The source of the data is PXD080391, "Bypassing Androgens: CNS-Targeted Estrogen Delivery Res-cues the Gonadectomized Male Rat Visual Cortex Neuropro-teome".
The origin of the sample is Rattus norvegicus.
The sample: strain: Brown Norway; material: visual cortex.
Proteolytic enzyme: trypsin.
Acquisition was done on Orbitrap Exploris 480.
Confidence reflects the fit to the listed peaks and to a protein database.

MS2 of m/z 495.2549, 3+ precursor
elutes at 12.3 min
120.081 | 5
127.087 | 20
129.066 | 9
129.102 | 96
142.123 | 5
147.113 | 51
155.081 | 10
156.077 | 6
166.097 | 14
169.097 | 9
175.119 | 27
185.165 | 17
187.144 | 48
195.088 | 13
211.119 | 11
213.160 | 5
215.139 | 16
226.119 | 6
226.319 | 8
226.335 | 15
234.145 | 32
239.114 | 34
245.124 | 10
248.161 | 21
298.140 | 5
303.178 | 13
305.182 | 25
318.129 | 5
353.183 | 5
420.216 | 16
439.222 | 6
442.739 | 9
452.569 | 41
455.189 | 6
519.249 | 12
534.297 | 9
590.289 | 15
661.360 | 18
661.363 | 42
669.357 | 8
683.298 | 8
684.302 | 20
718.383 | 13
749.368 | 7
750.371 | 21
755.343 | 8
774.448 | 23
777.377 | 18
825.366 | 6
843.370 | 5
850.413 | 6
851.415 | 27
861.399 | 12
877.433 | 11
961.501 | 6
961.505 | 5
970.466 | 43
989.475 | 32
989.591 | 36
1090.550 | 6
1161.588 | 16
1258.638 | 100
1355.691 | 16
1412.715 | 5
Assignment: AGPPAEKDKASEQR
ID confidence: almost certain, 99%
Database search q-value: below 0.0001; Precursor neutral mass: 1482.743 Da; Order not fixed by the main ion series: K7-D8, S11-E12
Peaks accounted for:
mz,ion
129.066,b(2)+
175.119,y(1)+
226.119,b(3)+
298.140,internal PAE
303.178,y(2)+
420.216,y(11)+++
439.222,b(9)-NH3++
452.569,y(12)+++
519.249,y(4)+
590.289,y(5)+
669.357,internal PAEKDK
718.383,y(6)+
877.433,b(9)-NH3+
961.505,y(8)+
1090.550,y(9)+
1161.588,y(10)+
1258.638,y(11)+
1355.691,y(12)+
1412.715,y(13)+